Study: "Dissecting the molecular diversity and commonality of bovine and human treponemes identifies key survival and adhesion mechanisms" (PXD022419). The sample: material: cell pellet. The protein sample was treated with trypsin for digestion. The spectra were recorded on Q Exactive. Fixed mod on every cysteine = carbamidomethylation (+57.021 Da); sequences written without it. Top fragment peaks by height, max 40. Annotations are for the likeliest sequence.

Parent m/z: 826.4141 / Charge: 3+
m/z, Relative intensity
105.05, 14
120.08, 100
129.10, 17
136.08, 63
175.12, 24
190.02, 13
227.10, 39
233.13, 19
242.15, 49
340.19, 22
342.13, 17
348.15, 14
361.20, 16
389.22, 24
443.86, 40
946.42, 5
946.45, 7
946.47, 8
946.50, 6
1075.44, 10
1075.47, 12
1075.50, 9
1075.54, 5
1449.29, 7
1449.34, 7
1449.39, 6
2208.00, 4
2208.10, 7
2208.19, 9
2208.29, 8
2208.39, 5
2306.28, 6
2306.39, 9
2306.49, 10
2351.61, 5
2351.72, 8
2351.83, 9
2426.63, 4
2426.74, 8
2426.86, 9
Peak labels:
175.12,y1
361.20,y2
946.45,y6
1075.50,y7
242.15,b3
389.22,b4
227.10,int(PE)
340.19,int(PEL)
342.13,int(DPE)
120.08,imm. F
136.08,imm. Y
Best candidate: GALFLDPELVSPYEFFQYWR
Estimated confidence: good, 90%
Competing matches: n/a
PTMs: none
Chemical formula: C122H165N25O31
Cleavages seen: 6 of 19
Protein match: Tyrosine--tRNA ligase (tyrS, A0A0B7H1I0)